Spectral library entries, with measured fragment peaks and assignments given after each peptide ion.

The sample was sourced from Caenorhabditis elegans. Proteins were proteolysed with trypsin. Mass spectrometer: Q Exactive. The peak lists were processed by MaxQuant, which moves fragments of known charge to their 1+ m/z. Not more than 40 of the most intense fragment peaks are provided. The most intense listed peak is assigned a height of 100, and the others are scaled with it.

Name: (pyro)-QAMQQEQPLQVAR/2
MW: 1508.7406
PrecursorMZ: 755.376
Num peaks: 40
147.112 5
149.045 23
167.055 27
174.160 10
175.119 10 y1
195.923 4
201.123 10
221.084 34
225.042 61
229.118 20
239.094 100
246.156 18 y2
257.125 5
258.107 7
260.105 9
286.139 8
295.102 27
299.061 46
314.115 20 b3
331.141 5 internal AMQ
345.224 15 y3
369.129 6
421.206 11
442.177 15 b4
473.282 18 y4
505.253 6
576.294 4
634.887 5
682.248 7 b6-NH3
683.419 94 y6
689.373 5
699.273 6 b6
714.848 60
811.475 37 y7
940.524 47 y8
948.497 27
999.479 4
1061.589 5
1068.581 17 y9
1281.685 5
Confidence: 99%

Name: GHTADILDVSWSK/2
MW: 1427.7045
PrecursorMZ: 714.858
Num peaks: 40
147.112 6 y1
155.081 6
159.092 5 imm W
167.093 8 a2
178.061 8
195.087 38 b2
234.145 6 y2
270.108 39
278.124 4 b3-H2O
296.134 10 b3
308.127 4
310.176 4
353.145 10
371.156 11
420.224 3 y3
436.181 4
456.172 5
464.182 4 b5-H2O
464.776 4
472.203 7
482.189 14
500.198 20
507.256 8 y4
518.331 5
560.281 10
606.323 6 y5
619.384 3
659.349 4
697.341 5
734.443 7
800.457 5
822.410 3
831.496 21
910.539 3
928.549 100
1094.524 9
1133.582 9 y10
1234.633 14 y11
1330.691 6
1410.702 9
Confidence: 99%